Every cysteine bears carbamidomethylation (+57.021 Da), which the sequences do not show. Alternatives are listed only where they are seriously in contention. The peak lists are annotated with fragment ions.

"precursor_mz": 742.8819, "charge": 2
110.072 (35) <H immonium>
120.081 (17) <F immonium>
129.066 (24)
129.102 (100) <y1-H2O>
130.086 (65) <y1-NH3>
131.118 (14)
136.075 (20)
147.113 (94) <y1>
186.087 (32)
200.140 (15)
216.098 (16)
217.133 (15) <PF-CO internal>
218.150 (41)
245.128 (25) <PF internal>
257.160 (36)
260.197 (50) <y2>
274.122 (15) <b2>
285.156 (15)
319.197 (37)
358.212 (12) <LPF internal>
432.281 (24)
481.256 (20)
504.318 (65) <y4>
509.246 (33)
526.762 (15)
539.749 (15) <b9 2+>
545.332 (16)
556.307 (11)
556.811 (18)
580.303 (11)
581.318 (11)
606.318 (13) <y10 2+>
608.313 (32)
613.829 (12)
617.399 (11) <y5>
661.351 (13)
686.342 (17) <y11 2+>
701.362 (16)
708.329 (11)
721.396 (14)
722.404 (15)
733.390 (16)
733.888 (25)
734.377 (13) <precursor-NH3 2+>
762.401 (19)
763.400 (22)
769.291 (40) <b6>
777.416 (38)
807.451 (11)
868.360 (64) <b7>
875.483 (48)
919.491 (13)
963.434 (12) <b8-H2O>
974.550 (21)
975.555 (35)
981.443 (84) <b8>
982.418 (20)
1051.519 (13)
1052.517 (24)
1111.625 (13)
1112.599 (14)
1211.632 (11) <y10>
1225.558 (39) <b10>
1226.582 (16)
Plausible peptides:
* LCNDHEVLPFIK [almost certain]
Modifications: only the fixed ones
Formula: C67H105N17O19S
Calculated monoisotopic mass: 1483.7493 Da
Precursor error: -0.1 ppm
Explained intensity: 48%
Cleavages seen: 8 of 11
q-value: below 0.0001
Taxon: Mus musculus
Precursor neutral mass: 1483.749 Da

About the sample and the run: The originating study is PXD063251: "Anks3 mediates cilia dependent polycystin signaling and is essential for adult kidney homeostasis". In terms of species, the sample is from Mus musculus. The sample: strain: Pkd1 flox/flox; Pax8rtTA; TetOCre; material: primary kidney cell culture; extract: anti-Anks3 immunoprecipitate, 75 kDa gel band. Peptides were produced with trypsin as the protease. Acquired on Q Exactive Plus.